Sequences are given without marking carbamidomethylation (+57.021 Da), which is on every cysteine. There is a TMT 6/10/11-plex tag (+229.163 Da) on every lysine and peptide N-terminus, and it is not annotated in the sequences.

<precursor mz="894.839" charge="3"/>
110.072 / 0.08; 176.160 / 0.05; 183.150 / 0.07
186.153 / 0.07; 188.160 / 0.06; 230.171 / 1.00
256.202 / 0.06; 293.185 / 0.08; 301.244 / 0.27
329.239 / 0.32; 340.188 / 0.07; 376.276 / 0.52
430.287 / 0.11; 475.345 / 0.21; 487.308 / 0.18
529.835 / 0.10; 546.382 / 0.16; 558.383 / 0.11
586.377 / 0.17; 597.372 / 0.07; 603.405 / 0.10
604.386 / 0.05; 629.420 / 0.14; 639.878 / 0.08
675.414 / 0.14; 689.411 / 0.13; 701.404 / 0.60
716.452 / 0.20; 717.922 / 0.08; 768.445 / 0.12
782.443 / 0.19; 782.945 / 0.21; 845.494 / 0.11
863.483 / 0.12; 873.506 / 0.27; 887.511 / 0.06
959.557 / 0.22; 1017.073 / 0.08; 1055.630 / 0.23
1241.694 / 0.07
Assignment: VTGVN[+0.9840]KYGVGEPLESM[+15.9949]AVK, very high, 98%
Modified residues: deamidation on N5 and oxidation on M16
Elemental formula: C111[13C]12H203N24[15N]3O36S
Theoretical neutral mass: 2681.4918 Da
Protein match: Titin (Ttn, A2ASS6)
Protein's organism: Mus musculus
Residues whose order the peaks leave open: Y7-G8, P12-L13, E14-M16
What each peak is:
- 376.276: y(1)
- 475.345: y(2)
- 546.382: y(3)
- 329.239: b(1)
- 430.287: b(2)
- 487.308: b(3)
- 586.377: b(4)
- 701.404: b(5)
- 529.835: b(6)²⁺
- 639.878: b(8)²⁺
- 689.411: b(9)²⁺
- 717.922: b(10)²⁺
- 782.443: b(11)²⁺
- 887.511: b(13)²⁺
- 629.420: y(4)-CH4SO
- 716.452: y(5)-CH4SO
- 845.494: y(6)-CH4SO
- 1055.630: y(8)-CH4SO
- 1241.694: y(10)-CH4SO
- 301.244: a(1)
- 558.383: a(4)
- 873.506: parent-CH4SO³⁺
- 340.188: internal-EPL
- 230.171: tag ion
- 782.945: b(11)²⁺ M+1

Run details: Sample source (organism): Mus musculus. The sample: strain: C57BL/6 background; material: tibialis anterior muscle; health: mixed: healthy and Duchenne muscular dystrophy models; time: 16 weeks of age; multiplexed genotypes: wild type, mdx, mdx52 (3 mice each); fraction: IEF fraction 61. Protease for the digest: trypsin. The spectra come from Q Exactive, and fragmentation was by HCD.